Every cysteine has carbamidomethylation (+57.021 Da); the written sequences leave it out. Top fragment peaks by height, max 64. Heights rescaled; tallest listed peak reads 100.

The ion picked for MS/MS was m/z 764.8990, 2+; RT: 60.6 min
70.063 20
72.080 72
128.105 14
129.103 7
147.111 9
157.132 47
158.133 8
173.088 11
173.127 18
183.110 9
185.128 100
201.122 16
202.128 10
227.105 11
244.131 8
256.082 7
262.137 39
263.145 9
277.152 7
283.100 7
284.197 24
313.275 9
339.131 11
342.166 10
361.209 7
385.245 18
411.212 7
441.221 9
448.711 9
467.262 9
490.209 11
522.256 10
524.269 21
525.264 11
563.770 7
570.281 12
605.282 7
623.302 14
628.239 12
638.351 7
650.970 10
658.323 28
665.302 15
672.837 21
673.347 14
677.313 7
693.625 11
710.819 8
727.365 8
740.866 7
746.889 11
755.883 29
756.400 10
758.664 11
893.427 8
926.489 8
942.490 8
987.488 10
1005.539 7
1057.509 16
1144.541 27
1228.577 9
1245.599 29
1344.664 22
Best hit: AIVTSDSAFIYVDK, probability 0.99
Modified residues: none
Molecular formula: C70H109N15O23
Calculated mass: 1527.7821 Da
Explained intensity: 61%
Bond coverage: 9 of 13
Protein match: Putative Xaa-Pro aminopeptidase P (L484_009039, W9RAY7)
Residues: 218-231
Observed mass: 1527.783 Da
Specificity: one end was not made by the enzyme
Stretches of unproven order: A1-I2, S7-I10
Identified fragments: immonium V 72.080, y1-H2O 129.103, y1 147.111, a2 157.132, int. VT-CO 173.127, int. VT-H2O 183.110, b2 185.128, int. VT 201.122, y2-H2O 244.131, y2 262.137, int. IY 277.152, b3 284.197, y3 361.209, b4 385.245, y4 524.269, y10-H2O++ 563.770, y11++ 623.302, y12++ 672.837, b8-H2O 727.365, precursor-H2O++ 755.883, y8 942.490, b10 1005.539, y9 1057.509, y10 1144.541, y11-NH3 1228.577, y11 1245.599, y12 1344.664

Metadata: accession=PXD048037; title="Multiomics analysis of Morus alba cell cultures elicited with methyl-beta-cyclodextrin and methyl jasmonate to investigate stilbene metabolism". Sampled organism(s): Morus alba. The protein sample was treated with trypsin for digestion. Peptides were fragmented with CID and the spectra were recorded on 6550 iFunnel Q-TOF LC/MS.